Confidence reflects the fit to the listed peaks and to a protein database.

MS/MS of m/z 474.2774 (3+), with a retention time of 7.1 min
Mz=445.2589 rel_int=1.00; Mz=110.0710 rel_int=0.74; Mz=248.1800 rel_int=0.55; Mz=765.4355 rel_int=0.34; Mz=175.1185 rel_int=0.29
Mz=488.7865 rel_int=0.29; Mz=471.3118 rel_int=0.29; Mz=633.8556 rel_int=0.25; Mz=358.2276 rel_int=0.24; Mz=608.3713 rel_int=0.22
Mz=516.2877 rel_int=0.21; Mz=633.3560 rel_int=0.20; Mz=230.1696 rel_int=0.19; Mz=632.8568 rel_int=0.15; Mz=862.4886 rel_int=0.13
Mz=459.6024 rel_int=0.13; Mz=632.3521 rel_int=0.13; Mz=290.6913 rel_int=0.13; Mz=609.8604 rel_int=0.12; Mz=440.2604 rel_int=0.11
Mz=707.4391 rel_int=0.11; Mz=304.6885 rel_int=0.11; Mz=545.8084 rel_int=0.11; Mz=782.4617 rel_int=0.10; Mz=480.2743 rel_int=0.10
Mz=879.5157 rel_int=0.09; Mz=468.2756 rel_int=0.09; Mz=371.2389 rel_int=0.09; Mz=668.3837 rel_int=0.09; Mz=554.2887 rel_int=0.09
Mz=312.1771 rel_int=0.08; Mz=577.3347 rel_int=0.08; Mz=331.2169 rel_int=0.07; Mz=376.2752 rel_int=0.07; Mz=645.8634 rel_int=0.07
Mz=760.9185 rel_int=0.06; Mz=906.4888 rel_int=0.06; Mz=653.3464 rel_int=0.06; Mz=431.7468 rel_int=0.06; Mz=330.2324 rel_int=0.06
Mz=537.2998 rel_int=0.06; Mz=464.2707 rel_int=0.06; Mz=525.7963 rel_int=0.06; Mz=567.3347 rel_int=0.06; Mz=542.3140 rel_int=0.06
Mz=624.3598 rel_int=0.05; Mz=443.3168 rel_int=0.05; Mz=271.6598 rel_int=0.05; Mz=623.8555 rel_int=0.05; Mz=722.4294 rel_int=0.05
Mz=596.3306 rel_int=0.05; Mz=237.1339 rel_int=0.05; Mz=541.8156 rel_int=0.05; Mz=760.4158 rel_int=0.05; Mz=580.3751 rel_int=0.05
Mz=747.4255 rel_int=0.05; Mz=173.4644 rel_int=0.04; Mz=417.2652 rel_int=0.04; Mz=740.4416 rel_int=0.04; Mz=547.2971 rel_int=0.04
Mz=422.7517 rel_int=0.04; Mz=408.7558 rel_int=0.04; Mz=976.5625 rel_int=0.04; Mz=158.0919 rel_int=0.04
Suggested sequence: [+229.1629]-TNPPPTGRPVR [0.99]
Chemical formula: C59[13C]4H106N19[15N]O17
Theoretical neutral mass: 1419.8149 Da
Mass error: -3.2 ppm
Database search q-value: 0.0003
Source protein: choline-phosphate cytidylyltransferase (CTHT_0045960, G0S9I0)
Protein positions: 137-147
Precursor neutral mass: 1419.810 Da
Ion assignments: 158.0919 (y(1)-NH3), 175.1185 (y(1)), 230.1696 (whole tag), 331.2169 (b(1)), 371.2389 (y(3)), 417.2652 (a(2)), 431.7468 (y(8)-NH3^2+), 440.2604 (y(8)^2+), 445.2589 (b(2)), 468.2756 (p-H2O^3+), 480.2743 (y(9)-NH3^2+), 488.7865 (y(9)^2+), 525.7963 (b(8)^2+), 537.2998 (y(10)-NH3^2+), 542.3140 (b(3)), 545.8084 (y(10)^2+), 567.3347 (y(5)-NH3), 623.8555 (b(10)^2+), 624.3598 (b(10)^2+ iso1), 668.3837 (y(6)-NH3), 765.4355 (y(7)-NH3), 782.4617 (y(7)), 862.4886 (y(8)-NH3), 879.5157 (y(8)), 976.5625 (y(9))

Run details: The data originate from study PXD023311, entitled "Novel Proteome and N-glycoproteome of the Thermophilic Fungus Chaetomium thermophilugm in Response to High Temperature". In terms of species, the sample is from Thermochaetoides thermophila. Conditions of this sample: strain: CGMCC 3.17990; material: mycelium; medium: CCM medium; time: 3 days growth; temperature: 30, 50 and 55 °C mixed in one TMT set; fraction: 17. The enzyme used for digestion was trypsin. Spectra were recorded on Q Exactive Plus using HCD fragmentation.